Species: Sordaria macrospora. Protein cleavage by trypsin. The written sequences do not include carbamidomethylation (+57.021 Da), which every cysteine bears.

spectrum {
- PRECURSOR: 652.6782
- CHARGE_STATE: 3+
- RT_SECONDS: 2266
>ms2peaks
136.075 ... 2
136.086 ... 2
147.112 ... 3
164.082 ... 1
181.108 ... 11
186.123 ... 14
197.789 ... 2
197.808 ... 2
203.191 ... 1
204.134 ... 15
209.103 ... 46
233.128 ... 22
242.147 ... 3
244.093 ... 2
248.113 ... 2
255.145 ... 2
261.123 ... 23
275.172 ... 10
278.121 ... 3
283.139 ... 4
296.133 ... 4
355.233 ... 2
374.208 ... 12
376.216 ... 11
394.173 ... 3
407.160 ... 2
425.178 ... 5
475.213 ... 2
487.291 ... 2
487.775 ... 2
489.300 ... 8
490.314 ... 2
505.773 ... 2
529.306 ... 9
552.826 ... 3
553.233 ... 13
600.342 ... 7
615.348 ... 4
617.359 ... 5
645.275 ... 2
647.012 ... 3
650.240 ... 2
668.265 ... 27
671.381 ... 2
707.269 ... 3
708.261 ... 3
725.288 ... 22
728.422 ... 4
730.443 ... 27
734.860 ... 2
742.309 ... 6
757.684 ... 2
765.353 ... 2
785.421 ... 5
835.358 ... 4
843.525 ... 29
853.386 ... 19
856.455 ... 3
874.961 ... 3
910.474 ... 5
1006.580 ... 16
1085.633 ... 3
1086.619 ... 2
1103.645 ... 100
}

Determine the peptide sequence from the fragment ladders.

The precursor, m/z 652.6782 with charge state 3+, has neutral mass 1955.013 Da.

y ladder (C-terminus first), start = water + proton (19.018):
y1 147.112: +128.094 = K
y2 204.134: +57.022 = G
y3 275.172: +71.038 = A
y4 376.216: +101.044 = T
y5 489.300: +113.084 = L/I
y6 617.359: +128.059 = Q
y7 730.443: +113.084 = L/I
y8 843.525: +113.082 = L/I
y9 1006.580: +163.055 = Y
y10 1103.645: +97.065 = P
From the last y ion to the whole peptide (MH+): 852.38 = a gap of unknown composition

b ladder as read from the N-terminus, with a proton (1.007) as the base:
b2 209.103: +208.096 = perhaps A + H (order unknown)
b3 296.133: +87.030 = S
b4 425.178: +129.045 = E
b5 553.233: +128.055 = Q
b6 668.265: +115.032 = D
b7 725.288: +57.023 = G
b8 853.386: +128.098 = K

So far the sequence reads <208.096>SEQDGKPYLLQLTAGK, with masses in place of the unread parts. Read L as L or I.

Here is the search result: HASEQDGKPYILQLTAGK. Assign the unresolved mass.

208.096: HA, 208.096 by calculation
Calculated mass 1955.011 Da; observed 1955.013 Da.

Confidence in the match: 0.99
Ions assigned: immonium Y = 136.075; y1 = 147.112; a2 = 181.108; y2-H2O = 186.123; y2 = 204.134; b2 = 209.103; internal PY-CO = 233.128; internal LQ = 242.147; internal QD = 244.093; internal PY = 261.123; y3 = 275.172; b3-H2O = 278.121; b3 = 296.133; internal ILQ = 355.233; internal PYI = 374.208; y4 = 376.216; b4-H2O = 407.160; b4 = 425.178; internal PYIL = 487.291; y5 = 489.300; b5 = 553.233; y6-NH3 = 600.342; internal PYILQ = 615.348; y6 = 617.359; prec-NH3^3 = 647.012; b6 = 668.265; b7-H2O = 707.269; b7-NH3 = 708.261; b7 = 725.288; y7 = 730.443; b8-H2O = 835.358; y8 = 843.525; b8 = 853.386; y9 = 1006.580; y10-H2O = 1085.633; y10-NH3 = 1086.619; y10 = 1103.645